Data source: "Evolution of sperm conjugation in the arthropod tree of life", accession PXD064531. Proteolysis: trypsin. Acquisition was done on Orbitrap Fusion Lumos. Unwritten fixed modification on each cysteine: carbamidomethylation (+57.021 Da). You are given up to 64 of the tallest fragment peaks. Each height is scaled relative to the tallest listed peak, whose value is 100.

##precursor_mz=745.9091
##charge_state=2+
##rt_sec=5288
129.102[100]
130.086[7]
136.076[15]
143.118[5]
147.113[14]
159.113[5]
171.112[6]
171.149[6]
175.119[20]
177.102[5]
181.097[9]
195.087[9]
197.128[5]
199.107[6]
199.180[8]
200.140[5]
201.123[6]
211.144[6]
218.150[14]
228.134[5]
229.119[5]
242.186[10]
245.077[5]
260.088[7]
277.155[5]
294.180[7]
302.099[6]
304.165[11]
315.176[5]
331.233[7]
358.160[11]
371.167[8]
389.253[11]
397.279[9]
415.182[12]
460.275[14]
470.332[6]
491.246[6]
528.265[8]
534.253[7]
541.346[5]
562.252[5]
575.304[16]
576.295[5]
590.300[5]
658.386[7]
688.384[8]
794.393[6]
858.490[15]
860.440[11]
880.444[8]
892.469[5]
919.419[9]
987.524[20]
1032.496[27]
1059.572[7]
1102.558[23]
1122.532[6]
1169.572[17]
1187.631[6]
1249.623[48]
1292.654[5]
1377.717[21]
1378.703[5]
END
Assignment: IKFDEGLIDELAK
Confidence in the match: secure
Calculated mass: 1489.8028 Da
Mass error: +0.6 ppm
Backbone bonds with an ion: 11 of 12
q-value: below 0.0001
Protein match: Uncharacterized protein (g.24034, A0A1B6ETI4)
Residues: 468-480
Observed mass: 1489.804 Da
Residues the ladder does not order: G6-L7
Peak labels: 129.102: y1-H2O+; 130.086: y1-NH3+; 147.113: y1+; 200.140: y2-H2O+; 201.123: y2-NH3+; 218.150: y2+; 242.186: b2+; 302.099: internal DEG; 331.233: y3+; 358.160: internal IDE; 389.253: b3+; 415.182: internal DEGL; 460.275: y4+; 575.304: y5+; 688.384: y6+; 858.490: y8+; 987.524: y9+; 1102.558: y10+; 1249.623: y11+; 1377.717: y12+